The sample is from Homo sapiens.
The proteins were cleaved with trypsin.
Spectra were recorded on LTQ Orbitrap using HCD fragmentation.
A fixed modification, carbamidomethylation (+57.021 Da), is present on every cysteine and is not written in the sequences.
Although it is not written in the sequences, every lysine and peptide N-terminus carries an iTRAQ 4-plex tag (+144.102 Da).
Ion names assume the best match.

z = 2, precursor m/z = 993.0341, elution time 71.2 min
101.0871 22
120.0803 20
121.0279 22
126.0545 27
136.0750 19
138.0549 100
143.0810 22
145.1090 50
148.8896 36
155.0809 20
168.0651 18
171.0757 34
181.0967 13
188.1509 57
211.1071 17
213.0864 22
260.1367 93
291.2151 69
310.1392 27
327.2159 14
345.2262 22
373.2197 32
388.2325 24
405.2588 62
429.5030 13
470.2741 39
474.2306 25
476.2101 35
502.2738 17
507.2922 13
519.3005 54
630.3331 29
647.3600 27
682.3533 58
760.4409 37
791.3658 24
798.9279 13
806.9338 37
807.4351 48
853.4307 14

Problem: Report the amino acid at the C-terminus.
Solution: K, lysine.

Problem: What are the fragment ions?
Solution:
intact tag 145.1090
internal-PD 213.0864
b1 260.1367
y1 291.2151
internal-PPD 310.1392
a2 345.2262
b2 373.2197
y2-NH3 388.2325
y2 405.2588
b3 470.2741
y3-NH3 502.2738
y3 519.3005
y4-NH3 630.3331
y4 647.3600
b5 682.3533
y5 760.4409
y13 2+ 806.9338
y13 2+ isotope 807.4351

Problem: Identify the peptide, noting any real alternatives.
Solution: DLPPDTTLLDLQNNK [confident, 99%]

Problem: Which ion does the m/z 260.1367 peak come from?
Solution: The peak at m/z 260.1367 belongs to b1, i.e. the first residue (D), charge 1+.

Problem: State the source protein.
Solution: Decorin (DCN, P07585), residues 78 to 92.

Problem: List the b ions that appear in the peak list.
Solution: b1, b2, b3 and b5.

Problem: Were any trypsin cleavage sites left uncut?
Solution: Missed cleavages: none.